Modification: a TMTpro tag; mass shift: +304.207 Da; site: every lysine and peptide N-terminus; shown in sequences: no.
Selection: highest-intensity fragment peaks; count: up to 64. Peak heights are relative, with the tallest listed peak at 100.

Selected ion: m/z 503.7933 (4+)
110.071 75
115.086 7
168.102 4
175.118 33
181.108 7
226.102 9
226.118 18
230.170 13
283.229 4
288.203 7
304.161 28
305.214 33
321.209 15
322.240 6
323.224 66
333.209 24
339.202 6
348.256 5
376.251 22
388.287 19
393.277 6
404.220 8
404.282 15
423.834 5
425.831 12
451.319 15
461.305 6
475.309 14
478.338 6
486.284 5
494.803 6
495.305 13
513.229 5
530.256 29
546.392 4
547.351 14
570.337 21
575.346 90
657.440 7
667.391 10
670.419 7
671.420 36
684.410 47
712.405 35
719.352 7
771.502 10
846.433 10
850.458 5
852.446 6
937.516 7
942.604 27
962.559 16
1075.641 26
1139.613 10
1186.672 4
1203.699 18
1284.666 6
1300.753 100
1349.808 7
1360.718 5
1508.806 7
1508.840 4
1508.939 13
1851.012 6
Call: AQAHPQLKPEER, high, 99%
Modified residues: only the fixed ones; Chemical formula: C76[13C]14H148N22[15N]4O25; Backbone bonds with an ion: 10 of 11; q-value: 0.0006; Protein's organism: Mus musculus
Explained peaks:
110.071 75 immonium H
115.086 7 ?
168.102 4 ?
175.118 33 y(1)
181.108 7 ?
226.102 9 ?
226.118 18 PQ internal
230.170 13 ?
283.229 4 ?
288.203 7 ?
304.161 28 y(2)
305.214 33 tag ion
321.209 15 ?
322.240 6 ?
323.224 66 ?
333.209 24 ?
339.202 6 PQL internal
348.256 5 a(1)
376.251 22 b(1)
388.287 19 ?
393.277 6 ?
404.220 8 ?
404.282 15 ?
423.834 5 ?
425.831 12 ?
451.319 15 ?
461.305 6 ?
475.309 14 ?
478.338 6 ?
486.284 5 ?
494.803 6 ?
495.305 13 ?
513.229 5 y(4)-NH3
530.256 29 y(4)
546.392 4 LK internal
547.351 14 a(3)
570.337 21 b(10)+++
575.346 90 b(3)
657.440 7 ?
667.391 10 ?
670.419 7 ?
671.420 36 ?
684.410 47 a(4)
712.405 35 b(4)
719.352 7 ?
771.502 10 PQLK internal
846.433 10 ?
850.458 5 ?
852.446 6 ?
937.516 7 b(6)
942.604 27 ?
962.559 16 y(5)
1075.641 26 y(6)
1139.613 10 ?
1186.672 4 y(7)-NH3
1203.699 18 y(7)
1284.666 6 ?
1300.753 100 y(8)
1349.808 7 ?
1360.718 5 ?
1508.806 7 ?
1508.840 4 y(10)
1508.939 13 ?
1851.012 6 ?

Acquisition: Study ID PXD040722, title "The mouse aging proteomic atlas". The sample was prepared from Mus musculus. Experimental condition: strain: C57BL/6J; genotype: wild type; mixed in run: ages 6, 15, 24 and 30 months. Proteins were cut into peptides with trypsin. The mass spectrometer used for acquisition was Orbitrap Fusion Lumos.